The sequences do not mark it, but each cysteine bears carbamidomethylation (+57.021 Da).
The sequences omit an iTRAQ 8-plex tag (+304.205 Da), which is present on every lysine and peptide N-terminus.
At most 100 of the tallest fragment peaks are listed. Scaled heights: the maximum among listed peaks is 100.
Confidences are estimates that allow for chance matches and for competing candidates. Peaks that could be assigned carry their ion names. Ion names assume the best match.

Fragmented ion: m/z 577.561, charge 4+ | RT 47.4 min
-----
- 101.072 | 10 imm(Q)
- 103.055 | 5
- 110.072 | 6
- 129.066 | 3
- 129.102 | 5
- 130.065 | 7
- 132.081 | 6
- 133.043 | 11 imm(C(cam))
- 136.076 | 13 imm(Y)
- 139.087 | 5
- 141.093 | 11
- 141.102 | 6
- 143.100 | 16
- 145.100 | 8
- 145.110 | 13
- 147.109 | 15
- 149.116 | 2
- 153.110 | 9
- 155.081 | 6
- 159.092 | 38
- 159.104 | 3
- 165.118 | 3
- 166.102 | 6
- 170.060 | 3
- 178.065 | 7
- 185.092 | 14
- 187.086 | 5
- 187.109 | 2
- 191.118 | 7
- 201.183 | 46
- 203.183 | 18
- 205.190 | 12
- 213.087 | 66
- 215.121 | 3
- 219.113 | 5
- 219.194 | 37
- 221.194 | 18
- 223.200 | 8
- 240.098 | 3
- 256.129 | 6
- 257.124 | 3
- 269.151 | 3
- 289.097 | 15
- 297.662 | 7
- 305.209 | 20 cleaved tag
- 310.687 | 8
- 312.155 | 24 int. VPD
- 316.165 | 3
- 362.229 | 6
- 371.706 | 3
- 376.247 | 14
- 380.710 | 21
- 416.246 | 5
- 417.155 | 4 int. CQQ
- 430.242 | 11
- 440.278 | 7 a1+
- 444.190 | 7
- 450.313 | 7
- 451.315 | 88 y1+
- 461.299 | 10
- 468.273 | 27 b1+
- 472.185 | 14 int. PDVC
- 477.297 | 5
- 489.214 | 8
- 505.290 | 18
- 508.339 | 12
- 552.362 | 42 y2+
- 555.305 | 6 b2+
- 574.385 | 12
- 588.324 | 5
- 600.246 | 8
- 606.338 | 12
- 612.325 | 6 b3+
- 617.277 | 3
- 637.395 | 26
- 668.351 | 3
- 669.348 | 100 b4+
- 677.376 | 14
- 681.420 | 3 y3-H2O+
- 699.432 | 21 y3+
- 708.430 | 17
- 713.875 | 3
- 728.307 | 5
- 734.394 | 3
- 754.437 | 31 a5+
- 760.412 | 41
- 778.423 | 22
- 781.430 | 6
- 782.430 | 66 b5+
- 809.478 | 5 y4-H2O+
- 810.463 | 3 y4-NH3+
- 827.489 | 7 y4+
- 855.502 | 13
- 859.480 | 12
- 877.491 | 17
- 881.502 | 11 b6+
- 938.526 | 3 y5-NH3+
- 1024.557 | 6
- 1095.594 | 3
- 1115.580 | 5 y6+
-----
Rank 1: YSGGLVPDVCQQFTK - 99%
Molecular formula: C89[13C]14H163N25[15N]2O30S | Share of listed intensity explained: 39% | Cleavages seen: 11 of 14 | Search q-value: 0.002

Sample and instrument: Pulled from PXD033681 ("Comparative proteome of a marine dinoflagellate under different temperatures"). Sampled organism(s): Prorocentrum donghaiense. The sample: material: cells; medium: K medium in filtered seawater (30 psu); itraq mix: 19, 22, 25 and 28 °C, two biological replicates each. The peptides result from digestion with trypsin. Spectra were acquired by HCD fragmentation; the instrument was Q Exactive.